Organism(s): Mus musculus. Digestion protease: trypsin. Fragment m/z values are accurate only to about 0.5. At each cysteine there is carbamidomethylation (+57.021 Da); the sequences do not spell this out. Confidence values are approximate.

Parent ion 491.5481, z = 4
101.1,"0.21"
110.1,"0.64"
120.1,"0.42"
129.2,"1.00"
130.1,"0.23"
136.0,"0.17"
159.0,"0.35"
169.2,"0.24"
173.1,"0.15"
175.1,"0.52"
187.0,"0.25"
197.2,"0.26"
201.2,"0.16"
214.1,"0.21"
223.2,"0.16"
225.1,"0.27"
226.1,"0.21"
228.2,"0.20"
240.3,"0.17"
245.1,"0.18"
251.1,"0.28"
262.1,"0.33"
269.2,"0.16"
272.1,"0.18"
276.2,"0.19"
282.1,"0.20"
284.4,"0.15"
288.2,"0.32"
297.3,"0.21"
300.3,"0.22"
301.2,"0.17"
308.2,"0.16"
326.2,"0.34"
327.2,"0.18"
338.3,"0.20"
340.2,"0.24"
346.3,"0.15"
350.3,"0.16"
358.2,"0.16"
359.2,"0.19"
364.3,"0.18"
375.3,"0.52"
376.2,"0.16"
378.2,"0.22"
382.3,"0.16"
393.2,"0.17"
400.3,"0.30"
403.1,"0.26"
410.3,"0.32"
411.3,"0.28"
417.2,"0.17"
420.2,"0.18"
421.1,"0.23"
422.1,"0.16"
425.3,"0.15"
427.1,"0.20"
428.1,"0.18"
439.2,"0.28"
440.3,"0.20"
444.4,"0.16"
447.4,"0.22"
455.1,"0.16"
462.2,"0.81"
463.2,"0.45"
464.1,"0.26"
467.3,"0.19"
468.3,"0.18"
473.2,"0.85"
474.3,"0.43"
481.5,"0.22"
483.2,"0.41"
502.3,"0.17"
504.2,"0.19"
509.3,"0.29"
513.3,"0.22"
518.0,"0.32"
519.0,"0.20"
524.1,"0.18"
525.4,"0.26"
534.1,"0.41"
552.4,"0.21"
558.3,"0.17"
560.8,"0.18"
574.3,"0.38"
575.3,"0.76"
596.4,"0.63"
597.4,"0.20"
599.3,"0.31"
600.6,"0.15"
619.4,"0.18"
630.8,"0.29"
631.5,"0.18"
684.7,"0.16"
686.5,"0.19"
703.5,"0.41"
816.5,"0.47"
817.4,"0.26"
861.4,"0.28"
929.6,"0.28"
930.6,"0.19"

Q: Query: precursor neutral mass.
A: 1962.163 Da, from (m/z − 1.00728) × 4.

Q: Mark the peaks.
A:
110.1	imm(H)
159.0	a2
175.1	y1
187.0	b2
262.1	y2
288.2	y5++
358.2	y3-NH3
375.3	y3
376.2	y3 isotope
462.2	y4
483.2	b5
518.0	b10++
534.1	y9++
558.3	y5-NH3
574.3	b11++
575.3	y5
596.4	b6
597.4	b6 isotope
684.7	y12++
703.5	y6
816.5	y7
817.4	y7 isotope
929.6	y8
930.6	y8 isotope

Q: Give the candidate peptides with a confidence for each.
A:
* SVKPAIITSHLIQLSLSR [99%]